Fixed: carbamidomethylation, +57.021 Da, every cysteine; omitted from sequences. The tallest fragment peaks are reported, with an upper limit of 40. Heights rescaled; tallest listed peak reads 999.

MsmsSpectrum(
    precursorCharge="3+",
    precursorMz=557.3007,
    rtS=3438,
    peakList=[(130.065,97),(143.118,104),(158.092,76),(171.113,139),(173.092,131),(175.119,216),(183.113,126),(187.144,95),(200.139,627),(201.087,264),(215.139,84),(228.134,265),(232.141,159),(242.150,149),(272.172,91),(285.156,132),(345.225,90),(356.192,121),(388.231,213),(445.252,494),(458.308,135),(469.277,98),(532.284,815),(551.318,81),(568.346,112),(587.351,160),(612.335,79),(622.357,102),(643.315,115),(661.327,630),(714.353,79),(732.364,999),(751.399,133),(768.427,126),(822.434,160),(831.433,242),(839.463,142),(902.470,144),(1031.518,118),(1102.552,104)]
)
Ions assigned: y1 (175.12) | y2 (232.14) | y4 (388.23) | y5 (445.25) | y6 (532.28) | y7 (661.33) | y8 (732.36) | y9 (831.43) | y10 (902.47) | y11 (1031.52) | y12 (1102.55) | b2 (228.13) | b3 (285.16) | b4 (356.19) | b5 (469.28) | b6 (568.35) | b8 (768.43) | b9 (839.46) | y1-NH3 (158.09) | y7-H2O (643.32) | y8-H2O (714.35) | b6-NH3 (551.32) | b7-NH3 (622.36) | b8-NH3 (751.40) | b9-NH3 (822.43) | a2 (200.14) | internal-LG-CO (143.12) | internal-LG (171.11) | internal-AE-CO (173.09) | internal-AE (201.09) | internal-LGA (242.15)
What it could be: {"NLGALVAEAVAESGGVGR": 0.99}
Formula: C70H120N22O25; Bonds covered: 15 of 17; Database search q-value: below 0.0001; From protein: Dihydroxy-acid dehydratase (ilvD, Q0RAS3); Location: 41-58; Taxon: Frankia alni; Measured neutral mass: 1668.880 Da

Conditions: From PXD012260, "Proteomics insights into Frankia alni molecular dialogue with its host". Derived from Frankia alni ACN14a. Conditions of this sample: strain: ACN14a. Digestion enzyme: trypsin. Data were collected on Q Exactive.